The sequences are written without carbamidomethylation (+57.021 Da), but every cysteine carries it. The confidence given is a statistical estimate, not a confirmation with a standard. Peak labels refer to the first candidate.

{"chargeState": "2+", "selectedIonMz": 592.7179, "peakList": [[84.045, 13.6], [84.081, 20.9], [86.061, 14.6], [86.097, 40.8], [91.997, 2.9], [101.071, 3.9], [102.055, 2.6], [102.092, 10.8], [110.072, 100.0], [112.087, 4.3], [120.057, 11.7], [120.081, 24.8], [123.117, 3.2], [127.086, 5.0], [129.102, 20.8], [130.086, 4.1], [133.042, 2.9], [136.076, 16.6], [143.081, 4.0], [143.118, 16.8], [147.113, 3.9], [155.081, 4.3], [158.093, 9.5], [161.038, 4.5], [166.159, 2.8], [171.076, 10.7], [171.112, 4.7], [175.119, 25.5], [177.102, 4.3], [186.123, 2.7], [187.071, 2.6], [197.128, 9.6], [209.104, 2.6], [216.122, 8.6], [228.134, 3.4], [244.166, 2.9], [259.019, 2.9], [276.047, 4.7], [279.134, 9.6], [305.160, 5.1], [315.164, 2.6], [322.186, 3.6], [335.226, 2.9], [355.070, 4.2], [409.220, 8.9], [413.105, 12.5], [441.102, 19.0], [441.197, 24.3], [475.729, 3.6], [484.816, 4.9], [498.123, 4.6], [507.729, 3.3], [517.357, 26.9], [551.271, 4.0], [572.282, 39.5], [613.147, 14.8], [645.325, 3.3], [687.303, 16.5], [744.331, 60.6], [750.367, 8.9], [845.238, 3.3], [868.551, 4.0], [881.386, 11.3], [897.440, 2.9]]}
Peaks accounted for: 175.12 = y1 +R; 322.19 = y2 +F; 409.22 = y3 +S; 572.28 = y4 +Y; 687.30 = y5 +D; 744.33 = y6 +G; 881.39 = y7 +H; 441.20 = y7²⁺; 441.10 = b3 +(-nh3)-CCH; 498.12 = b4 +G; 613.15 = b5 +D; 158.09 = y1-NH3; 305.16 = y2-NH3; 845.24 = b7-H2O; 276.05 = a2; 413.11 = a3; 110.07 = imm H; 112.09 = imm R-NH3; 120.08 = imm F; 133.04 = imm C(cam); 136.08 = imm Y
Assignment: (-nh3)-CCHGDYSFR - 99%
Error: +3.1 ppm; Explained intensity: 56%; Cleavages seen: 7 of 8; Observed mass: 1183.421 Da; Stretches of unproven order: C1-C2

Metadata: The study tests whether label-free auto-cathodoluminescence scanning electron microscopy can distinguish the molecular composition of isolated extracellular matrix gels, using mass spectrometry proteomics as confirmation. Gels analysed include bovine collagen, rat-tail collagen laminated with human fibrin, and rat collagen gels remodelled by primary human smooth muscle cells for 2 or 4 weeks and then decellularized. Acquisition instrument: Q Exactive.